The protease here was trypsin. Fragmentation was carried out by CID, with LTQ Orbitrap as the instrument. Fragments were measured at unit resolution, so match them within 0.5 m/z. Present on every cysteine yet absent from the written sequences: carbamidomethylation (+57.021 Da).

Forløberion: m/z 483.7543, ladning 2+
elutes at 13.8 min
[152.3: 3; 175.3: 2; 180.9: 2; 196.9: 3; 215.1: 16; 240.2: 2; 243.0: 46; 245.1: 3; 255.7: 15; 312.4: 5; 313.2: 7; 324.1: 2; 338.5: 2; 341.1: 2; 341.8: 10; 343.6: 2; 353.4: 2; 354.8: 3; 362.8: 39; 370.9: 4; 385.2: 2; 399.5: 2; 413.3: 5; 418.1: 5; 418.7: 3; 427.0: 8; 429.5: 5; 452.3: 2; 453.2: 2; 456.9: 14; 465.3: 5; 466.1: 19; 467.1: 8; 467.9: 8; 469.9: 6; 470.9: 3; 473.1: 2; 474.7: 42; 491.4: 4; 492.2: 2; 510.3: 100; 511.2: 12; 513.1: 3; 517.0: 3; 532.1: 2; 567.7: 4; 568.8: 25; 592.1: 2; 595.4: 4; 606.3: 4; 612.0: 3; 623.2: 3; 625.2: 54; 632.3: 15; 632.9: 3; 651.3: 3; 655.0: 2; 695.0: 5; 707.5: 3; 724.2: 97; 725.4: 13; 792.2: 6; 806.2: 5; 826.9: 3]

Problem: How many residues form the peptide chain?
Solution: It has 8 residues.

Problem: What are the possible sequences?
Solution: {"LEVDPTHR": 0.99}

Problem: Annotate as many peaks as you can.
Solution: 510.3 [y4]; 724.2 [y6]; 625.2 [y5]; 243.0 [b2]; 474.7 [precursor-H2O 2+]; 362.8 [y6 2+]; 215.1 [a2]; 255.7 [y4 2+]; 456.9 [b4]; 725.4 [y6 isotope]; 511.2 [y4 isotope]; 341.8 [b3]; 792.2 [b7]; 324.1 [b3-H2O]

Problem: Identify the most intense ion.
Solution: That's y4 at m/z 510.3, in other words the last 4 residues (PTHR), charge 1+.

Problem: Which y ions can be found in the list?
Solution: y4, y5 and y6.

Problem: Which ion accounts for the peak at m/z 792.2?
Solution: That's b7 at m/z 792.2, in other words the first 7 residues (LEVDPTH), charge 1+.